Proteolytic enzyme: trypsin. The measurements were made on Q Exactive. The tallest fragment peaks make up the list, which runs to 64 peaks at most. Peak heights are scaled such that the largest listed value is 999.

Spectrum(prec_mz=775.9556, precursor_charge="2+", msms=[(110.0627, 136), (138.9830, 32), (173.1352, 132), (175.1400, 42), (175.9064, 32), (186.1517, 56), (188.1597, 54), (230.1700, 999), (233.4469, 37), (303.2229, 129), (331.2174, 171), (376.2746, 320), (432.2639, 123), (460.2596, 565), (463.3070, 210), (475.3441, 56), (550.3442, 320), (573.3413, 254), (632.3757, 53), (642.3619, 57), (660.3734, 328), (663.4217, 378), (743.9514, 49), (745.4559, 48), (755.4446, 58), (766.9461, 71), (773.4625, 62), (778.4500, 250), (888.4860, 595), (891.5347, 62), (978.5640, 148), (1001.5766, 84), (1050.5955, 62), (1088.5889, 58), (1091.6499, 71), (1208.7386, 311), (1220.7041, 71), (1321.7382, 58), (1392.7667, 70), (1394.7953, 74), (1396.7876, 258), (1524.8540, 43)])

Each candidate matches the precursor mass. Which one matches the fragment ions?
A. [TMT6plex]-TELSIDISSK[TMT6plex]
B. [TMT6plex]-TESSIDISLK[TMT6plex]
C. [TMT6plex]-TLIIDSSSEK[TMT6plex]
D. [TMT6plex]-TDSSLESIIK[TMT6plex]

Pick A, [TMT6plex]-TELSIDISSK[TMT6plex]. Matched ions (b and y): 15 for A, 5 for B, 3 for C and 3 for D.

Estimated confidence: almost certain
Assigned peaks: tag ion at 230.1700, a1 at 303.2229, b1 at 331.2174, y1 at 376.2746, a2 at 432.2639, b2 at 460.2596, y2 at 463.3070, y3 at 550.3442, b3 at 573.3413, b4-H2O at 642.3619, b4 at 660.3734, y4 at 663.4217, b5-H2O at 755.4446, precursor-H2O++ at 766.9461, b5 at 773.4625, y5 at 778.4500, b6 at 888.4860, y6 at 891.5347, y7 at 978.5640, b7 at 1001.5766, y8 at 1091.6499